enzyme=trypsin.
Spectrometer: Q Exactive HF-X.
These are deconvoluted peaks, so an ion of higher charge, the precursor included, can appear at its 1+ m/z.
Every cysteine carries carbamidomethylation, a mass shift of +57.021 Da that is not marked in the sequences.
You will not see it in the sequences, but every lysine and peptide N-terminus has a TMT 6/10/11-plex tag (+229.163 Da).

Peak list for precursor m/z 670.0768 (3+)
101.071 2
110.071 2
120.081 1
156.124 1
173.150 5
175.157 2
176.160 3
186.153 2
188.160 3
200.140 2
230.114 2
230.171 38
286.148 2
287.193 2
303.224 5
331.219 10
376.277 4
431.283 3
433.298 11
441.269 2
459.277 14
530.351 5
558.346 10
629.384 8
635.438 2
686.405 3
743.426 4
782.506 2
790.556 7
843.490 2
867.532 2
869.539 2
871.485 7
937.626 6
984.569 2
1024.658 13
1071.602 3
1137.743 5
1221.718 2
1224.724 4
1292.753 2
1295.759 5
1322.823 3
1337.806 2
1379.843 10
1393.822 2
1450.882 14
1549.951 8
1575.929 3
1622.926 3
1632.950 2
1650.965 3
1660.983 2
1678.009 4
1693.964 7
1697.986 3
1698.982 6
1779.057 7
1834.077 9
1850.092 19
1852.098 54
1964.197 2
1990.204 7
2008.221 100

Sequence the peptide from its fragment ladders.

With m/z 670.0768 and charge 3+, the precursor has a neutral mass of 2007.209 Da.

y ions read from the C-terminal end; the starting point is water plus a proton (19.018):
y1 376.277: +357.259 = K(+229.16)
y2 433.298: +57.021 = G
y3 790.556: +357.258 = K(+229.16)
y4 937.626: +147.070 = F
y5 1024.658: +87.032 = S
y6 1137.743: +113.085 = L/I
y8 1322.823: +185.080 = maybe A + N, or G + Q; order not shown
y9 1379.843: +57.020 = G
y10 1450.882: +71.039 = A
y11 1549.951: +99.069 = V
y12 1678.009: +128.058 = Q
What is left from the last y ion to MH+: 330.21 = T with the terminal +229.16

In the b series, reading runs from the N-terminus and begins at a proton (1.007):
b1 331.219: +330.212 = T with the terminal +229.16
b2 459.277: +128.058 = Q
b3 558.346: +99.069 = V
b4 629.384: +71.038 = A
b5 686.405: +57.021 = G
b6 743.426: +57.021 = G
b7 871.485: +128.059 = Q
b8 984.569: +113.084 = L/I
b9 1071.602: +87.033 = S
b11 1575.929: +504.327 = maybe F + K(+229.16); order not shown
b12 1632.950: +57.021 = G
(MH+ - H2O) less the final b ion: 357.26 = K(+229.16)

The peptide assignment is TQVAGGQLSFKGK, for which the calculated mass is 2007.209 Da. The masses do not tell L from I, so that choice is not read from the ladders.

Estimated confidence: 99%
Fragment ions:
376.277,y1
433.298,y2
790.556,y3
937.626,y4
1024.658,y5
1137.743,y6
1322.823,y8
1379.843,y9
1450.882,y10
1549.951,y11
1678.009,y12
331.219,b1
459.277,b2
558.346,b3
629.384,b4
686.405,b5
743.426,b6
871.485,b7
984.569,b8
1071.602,b9
1575.929,b11
1632.950,b12
1660.983,y12-NH3
441.269,b2-H2O
303.224,a1
431.283,a2
530.351,a3
843.490,a7
2008.221,p
101.071,imm Q
120.081,imm F
230.171,whole tag